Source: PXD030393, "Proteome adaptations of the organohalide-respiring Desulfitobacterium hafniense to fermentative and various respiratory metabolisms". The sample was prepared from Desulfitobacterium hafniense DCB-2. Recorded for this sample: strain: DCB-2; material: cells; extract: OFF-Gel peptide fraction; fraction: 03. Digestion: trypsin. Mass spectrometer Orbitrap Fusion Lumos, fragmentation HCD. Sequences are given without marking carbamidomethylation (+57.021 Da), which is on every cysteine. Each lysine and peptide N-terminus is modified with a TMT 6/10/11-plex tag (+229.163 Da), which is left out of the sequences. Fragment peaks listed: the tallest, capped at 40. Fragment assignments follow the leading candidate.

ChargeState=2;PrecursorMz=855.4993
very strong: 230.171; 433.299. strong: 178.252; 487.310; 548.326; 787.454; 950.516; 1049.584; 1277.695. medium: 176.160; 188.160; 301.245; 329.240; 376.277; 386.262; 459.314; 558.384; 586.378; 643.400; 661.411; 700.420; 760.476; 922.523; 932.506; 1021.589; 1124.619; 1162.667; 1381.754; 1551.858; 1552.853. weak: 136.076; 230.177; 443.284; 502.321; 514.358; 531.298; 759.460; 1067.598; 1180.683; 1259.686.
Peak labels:
136.076	immonium Y
230.171	cleaved tag
301.245	a1
329.240	b1
376.277	y1
386.262	b2
433.299	y2
459.314	a3
487.310	b3
531.298	y3-NH3
548.326	y3
558.384	a4
586.378	b4
643.400	b5
661.411	y4
700.420	b6
759.460	a7
760.476	y5
787.454	b7
922.523	a8
932.506	b8-H2O
950.516	b8
1021.589	a9
1049.584	b9
1067.598	y8
1124.619	y9
1162.667	b10
1259.686	b11-H2O
1277.695	b11
1381.754	y12
Suggested sequence: VGTVGGSYVLN(deam)GK
Assignment confidence: secure
Alternative assignments: none found
Modifications: deamidation on N11; Precursor error: +4.4 ppm; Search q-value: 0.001; Taxon: Desulfitobacterium hafniense; Precursor neutral mass: 1708.984 Da